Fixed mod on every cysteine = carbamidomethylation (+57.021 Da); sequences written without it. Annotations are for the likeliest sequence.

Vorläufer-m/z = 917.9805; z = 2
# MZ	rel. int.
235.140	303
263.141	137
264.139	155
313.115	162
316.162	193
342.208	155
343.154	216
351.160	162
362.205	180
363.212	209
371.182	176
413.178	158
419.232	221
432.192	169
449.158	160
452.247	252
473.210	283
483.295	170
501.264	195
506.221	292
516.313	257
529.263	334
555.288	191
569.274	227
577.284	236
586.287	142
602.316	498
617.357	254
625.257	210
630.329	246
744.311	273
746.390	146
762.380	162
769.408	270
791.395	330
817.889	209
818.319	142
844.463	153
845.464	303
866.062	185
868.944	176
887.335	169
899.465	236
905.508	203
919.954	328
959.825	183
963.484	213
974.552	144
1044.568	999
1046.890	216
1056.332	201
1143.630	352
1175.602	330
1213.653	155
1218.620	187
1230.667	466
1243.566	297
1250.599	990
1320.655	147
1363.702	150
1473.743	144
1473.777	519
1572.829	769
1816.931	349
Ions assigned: y9 at 1044.568; y15 at 1572.829; y11 at 1230.667; y10 at 1143.630; b8 at 791.395; y7 at 845.464; a2 at 235.140; y4 at 516.313; y5 at 617.357; b4 at 419.232; b12 at 1218.620; b3 at 362.205; y11-NH3 at 1213.653; y14 at 1473.743; b2 at 263.141
Candidates:
1. VYVGN[Deamidated]ASVAQDITQLQK (95%)
Mass error: -0.4 ppm
Bonds covered: 9 of 16
Taxon: Mus musculus
Stretches of unproven order: V1-Y2, N5-A6, A9-Q10, D11-I12, Q14-K17

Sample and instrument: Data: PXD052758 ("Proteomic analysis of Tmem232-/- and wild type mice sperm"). In terms of species, the sample is from Mus musculus. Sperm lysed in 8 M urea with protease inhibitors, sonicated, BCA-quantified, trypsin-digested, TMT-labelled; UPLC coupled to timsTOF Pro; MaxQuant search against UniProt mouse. Recorded for this sample: material: sperm from caudal epididymis; time: 8 weeks old; multiplexed genotypes: Tmem232 knockout and wild type. Enzymatic digestion was performed using trypsin. Instrument = timsTOF Pro. Fragment m/z values are singly charged equivalents where a charge could be assigned, and as recorded otherwise.